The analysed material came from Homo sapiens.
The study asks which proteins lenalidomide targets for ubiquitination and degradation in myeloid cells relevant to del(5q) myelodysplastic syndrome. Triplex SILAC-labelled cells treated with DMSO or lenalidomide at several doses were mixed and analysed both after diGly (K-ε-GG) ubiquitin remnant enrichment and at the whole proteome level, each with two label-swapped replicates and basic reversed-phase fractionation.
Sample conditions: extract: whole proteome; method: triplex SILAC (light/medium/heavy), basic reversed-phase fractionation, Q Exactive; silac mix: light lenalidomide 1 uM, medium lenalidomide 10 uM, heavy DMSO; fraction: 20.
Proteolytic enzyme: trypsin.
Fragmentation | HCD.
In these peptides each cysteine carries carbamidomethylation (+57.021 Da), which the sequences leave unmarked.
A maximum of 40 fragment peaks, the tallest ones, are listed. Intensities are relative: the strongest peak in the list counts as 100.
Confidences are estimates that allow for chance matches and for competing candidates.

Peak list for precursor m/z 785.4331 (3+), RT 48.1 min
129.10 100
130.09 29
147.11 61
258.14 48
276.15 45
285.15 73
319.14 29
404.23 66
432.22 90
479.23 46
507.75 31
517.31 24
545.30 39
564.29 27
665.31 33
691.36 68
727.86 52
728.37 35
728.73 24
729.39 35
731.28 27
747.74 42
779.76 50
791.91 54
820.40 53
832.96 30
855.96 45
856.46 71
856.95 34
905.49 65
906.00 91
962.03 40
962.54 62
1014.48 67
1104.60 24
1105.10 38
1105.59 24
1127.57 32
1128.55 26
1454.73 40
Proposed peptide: IGNFIVKKPMVLGHEASGTVEK
Match confidence: high
Also possible: none
Chemical formula: C106H176N28O30S; Calculated monoisotopic mass: 2353.2828 Da; Precursor error: -2.3 ppm; Bond coverage: 15 of 21; Source protein: Sorbitol dehydrogenase (SORD, Q00796); Order not fixed by the main ion series: P9-V11, A16-V20
Peak assignments: 129.10 y1-18, 906.00 y17(2+) 13C, 432.22 b4, 285.15 b3, 856.46 y16(2+) 13C, 691.36 y7, 1014.48 y10, 404.23 a4, 905.49 y17(2+), 962.54 y18(2+) 13C, 147.11 y1, 791.91 y15(2+), 820.40 y8, 727.86 y14(2+), 779.76 prec-17(3+), 258.14 y2-18, 479.23 y9(2+), 276.15 y2, 855.96 y16(2+), 747.74 y21(3+), 962.03 y18(2+), 1454.73 y14, 545.30 b5, 1105.10 b21(2+) 13C, 1127.57 y11, 507.75 y10(2+), 130.09 y1-17, 319.14 internal GNF, 564.29 y11(2+), 1104.60 b21(2+), 517.31 a5, 728.73 y20(3+)